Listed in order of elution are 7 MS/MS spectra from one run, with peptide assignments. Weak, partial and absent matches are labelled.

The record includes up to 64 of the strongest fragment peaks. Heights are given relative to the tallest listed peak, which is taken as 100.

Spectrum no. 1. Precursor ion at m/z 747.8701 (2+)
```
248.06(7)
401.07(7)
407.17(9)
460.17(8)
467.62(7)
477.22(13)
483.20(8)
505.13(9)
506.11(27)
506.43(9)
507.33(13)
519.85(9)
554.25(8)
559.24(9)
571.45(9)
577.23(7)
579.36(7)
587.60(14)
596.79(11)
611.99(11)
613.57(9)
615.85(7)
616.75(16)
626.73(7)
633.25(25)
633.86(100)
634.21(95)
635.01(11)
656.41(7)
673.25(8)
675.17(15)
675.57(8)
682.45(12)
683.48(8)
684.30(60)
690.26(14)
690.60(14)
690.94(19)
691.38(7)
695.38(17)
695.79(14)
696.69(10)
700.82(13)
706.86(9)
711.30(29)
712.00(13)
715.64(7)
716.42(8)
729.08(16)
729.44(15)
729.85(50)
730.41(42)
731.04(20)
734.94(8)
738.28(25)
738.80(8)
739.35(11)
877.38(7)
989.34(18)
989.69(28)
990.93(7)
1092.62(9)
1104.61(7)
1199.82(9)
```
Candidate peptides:
* KFDDPQTQKEMK, 0.90
Modified residues: none | Monoisotopic mass: 1493.7184 Da | Residues whose order the peaks leave open: F2-D3, P5-K9, E10-K12
Marked peaks:
```
248.06(7) (a2)
401.07(7) (none)
407.17(9) (y3)
460.17(8) (none)
467.62(7) (none)
477.22(13) (none)
483.20(8) (none)
505.13(9) (none)
506.11(27) (b4)
506.43(9) (none)
507.33(13) (none)
519.85(9) (none)
554.25(8) (none)
559.24(9) (none)
571.45(9) (none)
577.23(7) (none)
579.36(7) (none)
587.60(14) (none)
596.79(11) (none)
611.99(11) (none)
613.57(9) (none)
615.85(7) (none)
616.75(16) (none)
626.73(7) (none)
633.25(25) (none)
633.86(100) (none)
634.21(95) (none)
635.01(11) (none)
656.41(7) (none)
673.25(8) (none)
675.17(15) (none)
675.57(8) (none)
682.45(12) (none)
683.48(8) (none)
684.30(60) (y11++)
690.26(14) (none)
690.60(14) (none)
690.94(19) (none)
691.38(7) (none)
695.38(17) (none)
695.79(14) (none)
696.69(10) (none)
700.82(13) (none)
706.86(9) (none)
711.30(29) (none)
712.00(13) (none)
715.64(7) (none)
716.42(8) (none)
729.08(16) (none)
729.44(15) (none)
729.85(50) (none)
730.41(42) (none)
731.04(20) (none)
734.94(8) (none)
738.28(25) (none)
738.80(8) (precursor-H2O++)
739.35(11) (none)
877.38(7) (none)
989.34(18) (y8)
989.69(28) (none)
990.93(7) (none)
1092.62(9) (none)
1104.61(7) (y9)
1199.82(9) (none)
```

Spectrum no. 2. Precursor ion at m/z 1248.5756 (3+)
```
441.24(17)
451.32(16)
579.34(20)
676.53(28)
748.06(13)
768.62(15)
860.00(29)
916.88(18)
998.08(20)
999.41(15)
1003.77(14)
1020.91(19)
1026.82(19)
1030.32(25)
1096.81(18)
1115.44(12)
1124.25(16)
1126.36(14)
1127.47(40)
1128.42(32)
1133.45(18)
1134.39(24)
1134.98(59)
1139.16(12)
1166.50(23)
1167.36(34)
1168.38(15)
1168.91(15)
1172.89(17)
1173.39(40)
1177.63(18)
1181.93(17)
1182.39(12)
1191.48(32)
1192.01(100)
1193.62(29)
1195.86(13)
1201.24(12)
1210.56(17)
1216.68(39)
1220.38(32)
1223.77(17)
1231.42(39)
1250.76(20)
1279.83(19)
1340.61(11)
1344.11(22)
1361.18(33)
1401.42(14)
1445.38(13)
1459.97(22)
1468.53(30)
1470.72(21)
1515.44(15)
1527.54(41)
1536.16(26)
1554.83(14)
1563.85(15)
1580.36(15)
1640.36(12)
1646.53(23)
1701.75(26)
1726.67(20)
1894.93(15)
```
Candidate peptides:
* EVNGSVSHDEIGDESKEVNGGSTHKEVDDTQSTTR, 0.90
Modified residues: none | Monoisotopic mass: 3742.6790 Da | Residues whose order the peaks leave open: E1-V2, G4-S7, H8-I11, G12-E14, S15-V18, N19-R35
Marked peaks:
```
441.24(17) (none)
451.32(16) (none)
579.34(20) (none)
676.53(28) (none)
748.06(13) (none)
768.62(15) (none)
860.00(29) (y16++ or y24+++)
916.88(18) (y17++)
998.08(20) (none)
999.41(15) (none)
1003.77(14) (none)
1020.91(19) (none)
1026.82(19) (none)
1030.32(25) (none)
1096.81(18) (none)
1115.44(12) (none)
1124.25(16) (none)
1126.36(14) (none)
1127.47(40) (none)
1128.42(32) (none)
1133.45(18) (y10-H2O)
1134.39(24) (none)
1134.98(59) (y32+++)
1139.16(12) (none)
1166.50(23) (none)
1167.36(34) (b11)
1168.38(15) (b11 isotope)
1168.91(15) (none)
1172.89(17) (y33+++)
1173.39(40) (none)
1177.63(18) (none)
1181.93(17) (none)
1182.39(12) (none)
1191.48(32) (none)
1192.01(100) (none)
1193.62(29) (none)
1195.86(13) (none)
1201.24(12) (none)
1210.56(17) (none)
1216.68(39) (none)
1220.38(32) (none)
1223.77(17) (none)
1231.42(39) (none)
1250.76(20) (none)
1279.83(19) (none)
1340.61(11) (none)
1344.11(22) (none)
1361.18(33) (none)
1401.42(14) (none)
1445.38(13) (none)
1459.97(22) (none)
1468.53(30) (b14)
1470.72(21) (none)
1515.44(15) (none)
1527.54(41) (none)
1536.16(26) (y28++)
1554.83(14) (none)
1563.85(15) (none)
1580.36(15) (none)
1640.36(12) (none)
1646.53(23) (none)
1701.75(26) (y16-NH3 or y32++)
1726.67(20) (none)
1894.93(15) (none)
```

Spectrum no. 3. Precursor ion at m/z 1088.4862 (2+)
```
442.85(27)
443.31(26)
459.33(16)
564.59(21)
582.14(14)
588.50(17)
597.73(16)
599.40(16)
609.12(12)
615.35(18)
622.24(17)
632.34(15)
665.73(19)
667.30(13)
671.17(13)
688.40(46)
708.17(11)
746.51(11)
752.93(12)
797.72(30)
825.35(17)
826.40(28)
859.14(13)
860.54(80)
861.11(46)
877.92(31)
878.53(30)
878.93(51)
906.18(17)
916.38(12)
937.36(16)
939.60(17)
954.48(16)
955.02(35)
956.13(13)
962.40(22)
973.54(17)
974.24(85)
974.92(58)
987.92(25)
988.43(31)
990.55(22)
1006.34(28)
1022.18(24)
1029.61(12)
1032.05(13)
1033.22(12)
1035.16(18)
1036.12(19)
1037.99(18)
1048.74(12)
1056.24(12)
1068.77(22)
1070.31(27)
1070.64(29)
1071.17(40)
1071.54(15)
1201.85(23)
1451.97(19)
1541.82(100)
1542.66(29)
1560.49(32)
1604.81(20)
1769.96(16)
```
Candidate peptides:
* NSSTSSAPAATTTTTEMSSESK, 0.60
Marked peaks:
```
442.85(27) (none)
443.31(26) (none)
459.33(16) (b5-H2O)
564.59(21) (b6)
582.14(14) (none)
588.50(17) (none)
597.73(16) (none)
599.40(16) (none)
609.12(12) (none)
615.35(18) (none)
622.24(17) (none)
632.34(15) (none)
665.73(19) (none)
667.30(13) (none)
671.17(13) (none)
688.40(46) (none)
708.17(11) (none)
746.51(11) (none)
752.93(12) (none)
797.72(30) (y7)
825.35(17) (none)
826.40(28) (none)
859.14(13) (none)
860.54(80) (none)
861.11(46) (none)
877.92(31) (none)
878.53(30) (none)
878.93(51) (none)
906.18(17) (none)
916.38(12) (none)
937.36(16) (none)
939.60(17) (none)
954.48(16) (none)
955.02(35) (none)
956.13(13) (none)
962.40(22) (none)
973.54(17) (none)
974.24(85) (none)
974.92(58) (none)
987.92(25) (none)
988.43(31) (y20++)
990.55(22) (none)
1006.34(28) (none)
1022.18(24) (none)
1029.61(12) (none)
1032.05(13) (none)
1033.22(12) (none)
1035.16(18) (none)
1036.12(19) (none)
1037.99(18) (none)
1048.74(12) (a12)
1056.24(12) (none)
1068.77(22) (none)
1070.31(27) (none)
1070.64(29) (none)
1071.17(40) (none)
1071.54(15) (none)
1201.85(23) (y11)
1451.97(19) (none)
1541.82(100) (y15)
1542.66(29) (y15 isotope)
1560.49(32) (none)
1604.81(20) (none)
1769.96(16) (y18-NH3)
```

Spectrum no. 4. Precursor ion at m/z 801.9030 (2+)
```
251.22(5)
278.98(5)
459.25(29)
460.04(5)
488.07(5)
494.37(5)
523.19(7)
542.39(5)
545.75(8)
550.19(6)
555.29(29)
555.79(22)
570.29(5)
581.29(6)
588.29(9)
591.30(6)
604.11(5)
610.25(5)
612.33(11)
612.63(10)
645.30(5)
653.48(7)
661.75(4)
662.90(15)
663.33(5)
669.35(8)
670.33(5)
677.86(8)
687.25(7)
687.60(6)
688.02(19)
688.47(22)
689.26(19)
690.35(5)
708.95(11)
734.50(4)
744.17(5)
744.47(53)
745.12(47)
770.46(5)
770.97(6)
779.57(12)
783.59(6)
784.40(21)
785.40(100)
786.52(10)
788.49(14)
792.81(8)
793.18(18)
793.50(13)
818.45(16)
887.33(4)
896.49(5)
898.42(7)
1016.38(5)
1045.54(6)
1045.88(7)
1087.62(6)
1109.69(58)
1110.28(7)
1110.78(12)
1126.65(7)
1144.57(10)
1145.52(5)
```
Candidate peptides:
* DYTNPNLPAEQKGR, 0.99
Modified residues: none | Monoisotopic mass: 1601.7798 Da | Residues whose order the peaks leave open: N6-L7, A9-R14
Marked peaks:
```
251.22(5) (a2)
278.98(5) (none)
459.25(29) (none)
460.04(5) (none)
488.07(5) (none)
494.37(5) (b4)
523.19(7) (none)
542.39(5) (none)
545.75(8) (none)
550.19(6) (none)
555.29(29) (y10++)
555.79(22) (none)
570.29(5) (none)
581.29(6) (none)
588.29(9) (none)
591.30(6) (b5)
604.11(5) (none)
610.25(5) (none)
612.33(11) (y11++)
612.63(10) (none)
645.30(5) (none)
653.48(7) (none)
661.75(4) (none)
662.90(15) (y12++)
663.33(5) (none)
669.35(8) (none)
670.33(5) (none)
677.86(8) (none)
687.25(7) (b6-H2O)
687.60(6) (none)
688.02(19) (none)
688.47(22) (y6)
689.26(19) (none)
690.35(5) (none)
708.95(11) (none)
734.50(4) (none)
744.17(5) (none)
744.47(53) (y13++)
745.12(47) (none)
770.46(5) (none)
770.97(6) (none)
779.57(12) (none)
783.59(6) (none)
784.40(21) (none)
785.40(100) (y7)
786.52(10) (y7 isotope)
788.49(14) (none)
792.81(8) (none)
793.18(18) (precursor-H2O++)
793.50(13) (none)
818.45(16) (b7)
887.33(4) (none)
896.49(5) (none)
898.42(7) (b8-NH3)
1016.38(5) (none)
1045.54(6) (none)
1045.88(7) (none)
1087.62(6) (a10)
1109.69(58) (y10)
1110.28(7) (none)
1110.78(12) (none)
1126.65(7) (none)
1144.57(10) (none)
1145.52(5) (none)
```

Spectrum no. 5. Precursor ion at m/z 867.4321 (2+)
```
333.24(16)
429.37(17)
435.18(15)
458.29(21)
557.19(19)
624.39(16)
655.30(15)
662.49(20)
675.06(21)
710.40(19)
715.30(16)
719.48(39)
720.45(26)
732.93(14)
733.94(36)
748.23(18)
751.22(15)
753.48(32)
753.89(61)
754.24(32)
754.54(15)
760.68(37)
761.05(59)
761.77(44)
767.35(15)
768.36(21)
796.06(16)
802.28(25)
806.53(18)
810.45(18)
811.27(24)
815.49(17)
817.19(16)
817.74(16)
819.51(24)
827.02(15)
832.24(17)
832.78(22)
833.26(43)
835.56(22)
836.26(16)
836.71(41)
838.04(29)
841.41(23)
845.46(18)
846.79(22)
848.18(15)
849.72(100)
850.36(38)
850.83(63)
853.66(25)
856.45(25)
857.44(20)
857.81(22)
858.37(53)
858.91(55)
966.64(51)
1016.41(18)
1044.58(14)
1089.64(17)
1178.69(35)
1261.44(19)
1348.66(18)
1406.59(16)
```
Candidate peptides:
* TLTASDTSTHGGFSVPR, 0.90
Modified residues: none | Monoisotopic mass: 1732.8380 Da | Residues whose order the peaks leave open: T3-T7, S8-T9, G12-F13, S14-R17
Marked peaks:
```
333.24(16) (none)
429.37(17) (none)
435.18(15) (none)
458.29(21) (y4)
557.19(19) (none)
624.39(16) (none)
655.30(15) (none)
662.49(20) (y6)
675.06(21) (none)
710.40(19) (none)
715.30(16) (none)
719.48(39) (y7)
720.45(26) (none)
732.93(14) (none)
733.94(36) (none)
748.23(18) (none)
751.22(15) (none)
753.48(32) (none)
753.89(61) (none)
754.24(32) (none)
754.54(15) (none)
760.68(37) (y15++)
761.05(59) (none)
761.77(44) (none)
767.35(15) (none)
768.36(21) (none)
796.06(16) (none)
802.28(25) (none)
806.53(18) (none)
810.45(18) (none)
811.27(24) (none)
815.49(17) (none)
817.19(16) (y16++)
817.74(16) (none)
819.51(24) (none)
827.02(15) (none)
832.24(17) (none)
832.78(22) (none)
833.26(43) (none)
835.56(22) (none)
836.26(16) (none)
836.71(41) (none)
838.04(29) (none)
841.41(23) (none)
845.46(18) (none)
846.79(22) (none)
848.18(15) (none)
849.72(100) (none)
850.36(38) (none)
850.83(63) (none)
853.66(25) (none)
856.45(25) (y8)
857.44(20) (none)
857.81(22) (none)
858.37(53) (none)
858.91(55) (precursor-H2O++)
966.64(51) (none)
1016.41(18) (none)
1044.58(14) (y10)
1089.64(17) (none)
1178.69(35) (none)
1261.44(19) (none)
1348.66(18) (none)
1406.59(16) (none)
```

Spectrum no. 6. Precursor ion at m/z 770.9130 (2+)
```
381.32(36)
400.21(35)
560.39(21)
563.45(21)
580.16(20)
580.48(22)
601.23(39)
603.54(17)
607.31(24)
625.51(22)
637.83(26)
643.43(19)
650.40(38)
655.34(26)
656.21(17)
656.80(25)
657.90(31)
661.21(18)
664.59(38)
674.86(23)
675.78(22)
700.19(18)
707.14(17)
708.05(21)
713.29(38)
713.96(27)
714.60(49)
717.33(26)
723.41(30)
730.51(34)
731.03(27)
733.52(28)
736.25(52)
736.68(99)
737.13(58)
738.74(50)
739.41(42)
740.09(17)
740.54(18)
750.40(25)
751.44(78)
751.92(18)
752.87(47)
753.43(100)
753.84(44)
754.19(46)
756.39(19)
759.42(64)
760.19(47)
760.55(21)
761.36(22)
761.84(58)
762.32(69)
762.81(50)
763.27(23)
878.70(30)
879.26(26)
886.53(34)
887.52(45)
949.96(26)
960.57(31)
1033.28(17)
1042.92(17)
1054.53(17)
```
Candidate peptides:
* LESTSHLPIYPQR, 0.90
Modified residues: none | Monoisotopic mass: 1539.8045 Da | Residues whose order the peaks leave open: E2-H6, L7-I9, P11-R13
Marked peaks:
```
381.32(36) (none)
400.21(35) (y3)
560.39(21) (none)
563.45(21) (y4)
580.16(20) (none)
580.48(22) (none)
601.23(39) (none)
603.54(17) (none)
607.31(24) (none)
625.51(22) (none)
637.83(26) (none)
643.43(19) (none)
650.40(38) (none)
655.34(26) (b6)
656.21(17) (none)
656.80(25) (none)
657.90(31) (none)
661.21(18) (none)
664.59(38) (none)
674.86(23) (none)
675.78(22) (none)
700.19(18) (none)
707.14(17) (none)
708.05(21) (none)
713.29(38) (none)
713.96(27) (none)
714.60(49) (y12++)
717.33(26) (none)
723.41(30) (none)
730.51(34) (none)
731.03(27) (none)
733.52(28) (none)
736.25(52) (none)
736.68(99) (none)
737.13(58) (none)
738.74(50) (none)
739.41(42) (none)
740.09(17) (none)
740.54(18) (none)
750.40(25) (b7-H2O)
751.44(78) (none)
751.92(18) (none)
752.87(47) (none)
753.43(100) (none)
753.84(44) (none)
754.19(46) (none)
756.39(19) (y6-NH3)
759.42(64) (none)
760.19(47) (none)
760.55(21) (none)
761.36(22) (none)
761.84(58) (none)
762.32(69) (precursor-H2O++)
762.81(50) (none)
763.27(23) (none)
878.70(30) (none)
879.26(26) (none)
886.53(34) (y7)
887.52(45) (none)
949.96(26) (none)
960.57(31) (none)
1033.28(17) (none)
1042.92(17) (none)
1054.53(17) (none)
```

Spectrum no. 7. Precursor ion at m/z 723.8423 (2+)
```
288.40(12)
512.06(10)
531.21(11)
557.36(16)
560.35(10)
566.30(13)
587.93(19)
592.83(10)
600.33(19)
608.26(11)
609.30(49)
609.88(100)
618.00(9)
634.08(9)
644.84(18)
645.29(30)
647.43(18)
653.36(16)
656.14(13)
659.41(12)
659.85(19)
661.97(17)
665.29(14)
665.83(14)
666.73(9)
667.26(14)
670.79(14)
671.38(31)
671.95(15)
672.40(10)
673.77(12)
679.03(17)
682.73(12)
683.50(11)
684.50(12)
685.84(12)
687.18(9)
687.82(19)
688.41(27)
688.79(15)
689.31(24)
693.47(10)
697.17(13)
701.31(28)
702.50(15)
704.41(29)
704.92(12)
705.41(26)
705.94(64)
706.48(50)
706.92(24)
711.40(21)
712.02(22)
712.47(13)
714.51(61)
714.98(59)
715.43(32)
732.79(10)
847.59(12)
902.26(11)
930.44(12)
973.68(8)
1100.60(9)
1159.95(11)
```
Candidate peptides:
* NKDELQSDGLDNV, 0.90
Modified residues: none | Monoisotopic mass: 1445.6634 Da | Residues whose order the peaks leave open: N1-L5, Q6-D8, G9-L10, D11-V13
Marked peaks:
```
288.40(12) (none)
512.06(10) (none)
531.21(11) (none)
557.36(16) (none)
560.35(10) (none)
566.30(13) (none)
587.93(19) (none)
592.83(10) (none)
600.33(19) (b5)
608.26(11) (none)
609.30(49) (none)
609.88(100) (none)
618.00(9) (none)
634.08(9) (none)
644.84(18) (none)
645.29(30) (none)
647.43(18) (none)
653.36(16) (none)
656.14(13) (none)
659.41(12) (none)
659.85(19) (none)
661.97(17) (none)
665.29(14) (none)
665.83(14) (none)
666.73(9) (none)
667.26(14) (none)
670.79(14) (none)
671.38(31) (none)
671.95(15) (none)
672.40(10) (none)
673.77(12) (none)
679.03(17) (none)
682.73(12) (none)
683.50(11) (none)
684.50(12) (none)
685.84(12) (none)
687.18(9) (none)
687.82(19) (none)
688.41(27) (none)
688.79(15) (none)
689.31(24) (none)
693.47(10) (none)
697.17(13) (none)
701.31(28) (y7-H2O)
702.50(15) (y7-H2O isotope)
704.41(29) (none)
704.92(12) (none)
705.41(26) (none)
705.94(64) (none)
706.48(50) (none)
706.92(24) (none)
711.40(21) (b6-NH3)
712.02(22) (none)
712.47(13) (none)
714.51(61) (precursor-H2O++)
714.98(59) (none)
715.43(32) (none)
732.79(10) (none)
847.59(12) (none)
902.26(11) (none)
930.44(12) (b8)
973.68(8) (none)
1100.60(9) (b10)
1159.95(11) (none)
```

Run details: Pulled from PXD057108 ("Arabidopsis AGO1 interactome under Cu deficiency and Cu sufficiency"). organism=Arabidopsis thaliana. Conditions of this sample: strain: Col-0; material: seedlings; time: 12 days growth; extract: Strep-Tactin affinity purification of TST-AGO1 complexes. The digest was prepared with trypsin. Spectra from Orbitrap Fusion, fragmentation method CID. Expect fragment mass errors of up to 0.5 m/z.